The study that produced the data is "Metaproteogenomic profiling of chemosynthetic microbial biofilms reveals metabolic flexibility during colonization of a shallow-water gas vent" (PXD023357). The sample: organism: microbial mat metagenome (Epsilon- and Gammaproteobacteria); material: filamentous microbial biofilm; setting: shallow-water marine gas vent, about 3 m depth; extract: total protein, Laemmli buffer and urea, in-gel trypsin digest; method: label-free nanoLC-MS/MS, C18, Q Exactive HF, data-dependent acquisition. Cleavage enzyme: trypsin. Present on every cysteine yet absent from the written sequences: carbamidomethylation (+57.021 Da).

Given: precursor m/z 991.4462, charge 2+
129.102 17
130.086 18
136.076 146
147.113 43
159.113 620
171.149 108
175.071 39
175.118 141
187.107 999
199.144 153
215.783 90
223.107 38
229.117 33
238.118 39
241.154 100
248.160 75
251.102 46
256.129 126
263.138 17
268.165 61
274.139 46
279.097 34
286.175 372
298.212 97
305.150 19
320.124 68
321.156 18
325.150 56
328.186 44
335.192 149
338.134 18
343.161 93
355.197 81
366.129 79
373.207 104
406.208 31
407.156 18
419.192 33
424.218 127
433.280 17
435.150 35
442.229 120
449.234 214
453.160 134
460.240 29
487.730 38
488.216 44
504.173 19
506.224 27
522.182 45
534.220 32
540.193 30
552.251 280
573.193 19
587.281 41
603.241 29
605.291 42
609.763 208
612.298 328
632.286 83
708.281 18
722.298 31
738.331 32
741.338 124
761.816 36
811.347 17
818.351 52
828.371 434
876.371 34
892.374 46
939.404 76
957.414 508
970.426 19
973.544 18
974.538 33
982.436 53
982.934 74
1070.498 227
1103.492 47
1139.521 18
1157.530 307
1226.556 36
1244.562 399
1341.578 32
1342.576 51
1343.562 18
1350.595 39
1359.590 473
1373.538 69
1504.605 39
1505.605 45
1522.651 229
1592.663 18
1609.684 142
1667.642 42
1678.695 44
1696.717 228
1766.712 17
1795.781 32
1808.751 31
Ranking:
* SVVSSYDSSIESEYNSTK	secure
Monoisotopic mass: 1980.8800 Da; Precursor error: -1.1 ppm; Explained intensity: 76%; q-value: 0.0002; Observed mass: 1980.878 Da
Identified fragments: 147.113 y(1)+ | 248.160 y(2)+ | 335.192 y(3)+ | 449.234 y(4)+ | 612.298 y(5)+ | 741.338 y(6)+ | 828.371 y(7)+ | 957.414 y(8)+ | 1070.498 y(9)+ | 1157.530 y(10)+ | 1244.562 y(11)+ | 1359.590 y(12)+ | 1522.651 y(13)+ | 1609.684 y(14)+ | 1696.717 y(15)+ | 1795.781 y(16)+ | 187.107 b(2)+ | 286.175 b(3)+ | 373.207 b(4)+ | 460.240 b(5)+ | 738.331 b(7)+ | 129.102 y(1)-H2O+ | 130.086 y(1)-NH3+ | 811.347 y(7)-NH3+ | 939.404 y(8)-H2O+ | 1139.521 y(10)-H2O+ | 1226.556 y(11)-H2O+ | 1341.578 y(12)-H2O+ | 1592.663 y(14)-NH3+ | 1678.695 y(15)-H2O+ | 268.165 b(3)-H2O+ | 355.197 b(4)-H2O+ | 442.229 b(5)-H2O+ | 605.291 b(6)-H2O+ | 159.113 a(2)+ | 982.436 prec-H2O++ | 982.934 prec-NH3++ | 171.149 int(VV-CO) | 175.071 int(SS) | 199.144 int(VV) | 223.107 int(SY-CO) | 251.102 int(SY) | 256.129 int(VSS-H2O) | 274.139 int(VSS) | 279.097 int(YD) | 320.124 int(SSY-H2O) | 338.134 int(SSY) | 366.129 int(SYD) | 407.156 int(EYN) | 453.160 int(SSYD) | 136.076 immonium Y | 1342.576 y(12)-H2O+ iso1